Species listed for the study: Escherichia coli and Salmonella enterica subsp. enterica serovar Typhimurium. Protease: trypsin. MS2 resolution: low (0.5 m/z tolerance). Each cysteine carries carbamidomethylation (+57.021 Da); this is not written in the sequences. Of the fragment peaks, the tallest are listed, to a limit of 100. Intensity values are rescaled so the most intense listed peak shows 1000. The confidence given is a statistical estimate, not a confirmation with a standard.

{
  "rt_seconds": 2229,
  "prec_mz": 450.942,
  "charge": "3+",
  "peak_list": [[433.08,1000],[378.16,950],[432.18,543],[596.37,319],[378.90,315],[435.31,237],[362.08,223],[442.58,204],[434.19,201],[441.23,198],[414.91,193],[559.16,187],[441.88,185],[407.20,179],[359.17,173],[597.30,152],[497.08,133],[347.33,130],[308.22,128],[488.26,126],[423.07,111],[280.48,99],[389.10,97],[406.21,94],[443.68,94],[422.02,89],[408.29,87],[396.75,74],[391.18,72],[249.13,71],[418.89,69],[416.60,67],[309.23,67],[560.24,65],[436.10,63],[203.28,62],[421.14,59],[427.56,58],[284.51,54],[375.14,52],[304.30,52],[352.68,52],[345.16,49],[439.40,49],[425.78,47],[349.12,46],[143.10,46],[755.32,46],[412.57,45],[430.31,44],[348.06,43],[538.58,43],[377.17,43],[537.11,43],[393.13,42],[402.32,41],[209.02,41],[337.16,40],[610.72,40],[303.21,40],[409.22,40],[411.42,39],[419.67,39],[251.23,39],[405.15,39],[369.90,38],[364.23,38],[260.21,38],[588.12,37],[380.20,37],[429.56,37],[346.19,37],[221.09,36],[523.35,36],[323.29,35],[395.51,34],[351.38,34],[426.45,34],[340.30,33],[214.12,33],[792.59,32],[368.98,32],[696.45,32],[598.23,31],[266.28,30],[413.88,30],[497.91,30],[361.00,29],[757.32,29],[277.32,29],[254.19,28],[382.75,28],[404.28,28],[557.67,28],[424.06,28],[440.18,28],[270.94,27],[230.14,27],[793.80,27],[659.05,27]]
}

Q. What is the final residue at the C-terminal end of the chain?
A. Arginine (R)

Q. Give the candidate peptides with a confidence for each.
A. KLLAAVPVAEPSR (confident)

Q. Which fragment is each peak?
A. b7++ = 347.33 | y3 = 359.17 | y7++ = 378.16 | b9++ = 432.18 | y4 = 488.26 | b10++ = 497.08 | y5 = 559.16 | y5 13C = 560.24 | b6 = 596.37 | b6 13C = 597.30 | y7 = 755.32 | b8 = 792.59

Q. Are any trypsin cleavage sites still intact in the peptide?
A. 1 missed, following K1.

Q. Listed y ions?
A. y3, y4, y5 and y7.

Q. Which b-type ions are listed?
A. b6, b7, b8, b9 and b10.

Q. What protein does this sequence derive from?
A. Glutathione import ATP-binding protein GsiA (gsiA, Q8X6W1, Escherichia coli), residues 562 to 574.